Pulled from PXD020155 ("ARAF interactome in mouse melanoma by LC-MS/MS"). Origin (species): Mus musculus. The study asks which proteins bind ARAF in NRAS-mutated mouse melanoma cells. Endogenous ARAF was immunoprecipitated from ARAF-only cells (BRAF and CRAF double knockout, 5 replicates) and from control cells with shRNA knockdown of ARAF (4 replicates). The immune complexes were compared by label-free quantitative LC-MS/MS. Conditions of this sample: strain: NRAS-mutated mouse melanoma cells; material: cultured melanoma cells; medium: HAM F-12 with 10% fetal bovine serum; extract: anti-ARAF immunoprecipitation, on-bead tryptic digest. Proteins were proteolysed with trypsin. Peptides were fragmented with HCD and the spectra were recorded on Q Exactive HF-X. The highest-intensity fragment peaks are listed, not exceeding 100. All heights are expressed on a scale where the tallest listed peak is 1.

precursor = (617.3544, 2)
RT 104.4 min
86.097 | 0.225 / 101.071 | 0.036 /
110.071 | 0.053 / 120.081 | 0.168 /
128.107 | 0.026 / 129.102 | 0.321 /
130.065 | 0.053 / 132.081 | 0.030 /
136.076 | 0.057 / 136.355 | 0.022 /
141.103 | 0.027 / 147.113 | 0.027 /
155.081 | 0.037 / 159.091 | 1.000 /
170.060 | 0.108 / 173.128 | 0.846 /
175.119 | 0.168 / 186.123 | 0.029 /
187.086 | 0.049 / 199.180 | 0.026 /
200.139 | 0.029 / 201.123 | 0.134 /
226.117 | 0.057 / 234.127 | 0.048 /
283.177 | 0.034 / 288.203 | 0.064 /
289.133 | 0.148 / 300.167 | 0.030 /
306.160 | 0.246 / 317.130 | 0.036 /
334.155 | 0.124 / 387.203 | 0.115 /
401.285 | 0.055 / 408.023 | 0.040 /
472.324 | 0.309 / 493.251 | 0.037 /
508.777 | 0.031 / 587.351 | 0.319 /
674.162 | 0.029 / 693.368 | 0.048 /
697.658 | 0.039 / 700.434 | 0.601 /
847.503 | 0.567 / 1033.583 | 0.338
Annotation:
* 175.119 = y(1)
* 288.203 = y(2)
* 401.285 = y(3)
* 472.324 = y(4)
* 587.351 = y(5)
* 700.434 = y(6)
* 847.503 = y(7)
* 1033.583 = y(8)
* 201.123 = b(2)
* 387.203 = b(3)
* 508.777 = y(8)-NH3²⁺
* 173.128 = a(2)
* 306.160 = int WF-CO
* 334.155 = int WF
* 86.097 = immonium L/I
* 120.081 = immonium F
* 159.091 = immonium W
Top candidate: SIWFLDALIR
Reliability: firm, 99%
Formula: C60H92N14O14 | Explained intensity: 78% | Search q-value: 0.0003 | Source protein: DNA-directed RNA polymerase I subunit RPA49 (Polr1e, Q8K202) | Location: 339-348 | Taxon: Mus musculus | Precursor neutral mass: 1232.694 Da | Stretches of unproven order: S1-I2